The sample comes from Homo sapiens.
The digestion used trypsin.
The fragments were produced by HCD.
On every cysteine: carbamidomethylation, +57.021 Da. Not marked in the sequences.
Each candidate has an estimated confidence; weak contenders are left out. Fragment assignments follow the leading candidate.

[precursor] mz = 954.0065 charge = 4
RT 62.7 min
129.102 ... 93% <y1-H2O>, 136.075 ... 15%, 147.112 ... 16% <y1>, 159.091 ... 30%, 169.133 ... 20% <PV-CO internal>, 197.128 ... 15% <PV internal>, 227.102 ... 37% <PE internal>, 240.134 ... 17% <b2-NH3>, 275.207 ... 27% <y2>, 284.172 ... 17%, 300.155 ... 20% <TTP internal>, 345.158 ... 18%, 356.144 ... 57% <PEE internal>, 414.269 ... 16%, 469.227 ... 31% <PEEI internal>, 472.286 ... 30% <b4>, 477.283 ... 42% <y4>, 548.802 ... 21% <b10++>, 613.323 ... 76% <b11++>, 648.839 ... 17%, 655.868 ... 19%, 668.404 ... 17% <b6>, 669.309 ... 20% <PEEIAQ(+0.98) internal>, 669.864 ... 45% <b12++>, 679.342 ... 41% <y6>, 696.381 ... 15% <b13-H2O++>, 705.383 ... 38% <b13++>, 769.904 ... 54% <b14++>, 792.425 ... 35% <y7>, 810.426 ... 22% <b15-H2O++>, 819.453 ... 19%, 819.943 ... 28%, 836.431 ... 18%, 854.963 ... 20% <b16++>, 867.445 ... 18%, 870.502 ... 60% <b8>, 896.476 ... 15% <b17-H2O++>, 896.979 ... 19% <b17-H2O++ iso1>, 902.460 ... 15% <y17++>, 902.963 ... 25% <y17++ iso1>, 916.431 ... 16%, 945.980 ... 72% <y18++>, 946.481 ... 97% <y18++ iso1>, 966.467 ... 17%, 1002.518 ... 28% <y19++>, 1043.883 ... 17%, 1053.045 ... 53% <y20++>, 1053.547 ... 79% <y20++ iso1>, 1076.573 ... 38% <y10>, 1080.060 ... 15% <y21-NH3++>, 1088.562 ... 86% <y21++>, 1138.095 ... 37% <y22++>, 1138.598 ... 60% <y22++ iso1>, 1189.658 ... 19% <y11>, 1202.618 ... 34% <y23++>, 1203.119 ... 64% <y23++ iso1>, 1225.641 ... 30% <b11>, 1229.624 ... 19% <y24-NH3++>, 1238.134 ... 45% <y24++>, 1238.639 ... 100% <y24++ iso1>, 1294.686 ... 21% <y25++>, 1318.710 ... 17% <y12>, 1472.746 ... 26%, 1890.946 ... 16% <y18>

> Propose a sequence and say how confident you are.
KQSKPVTTPEEIAQ(+0.98)VATISANGDKEIGNIISDAMKK (99%)

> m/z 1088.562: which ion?
For m/z 1088.562, the assignment is y21++: the last 21 residues (ATISANGDKEIGNIISDAMKK), charge 2+.

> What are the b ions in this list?
b4, b6, b8, b10, b11, b12, b13, b14 and b16.

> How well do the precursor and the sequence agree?
theoretical_mz=954.0042; error=+2.4 ppm.

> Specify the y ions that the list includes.
y1, y2, y4, y6, y7, y10, y11, y12, y17, y18, y19, y20, y21, y22, y23, y24 and y25.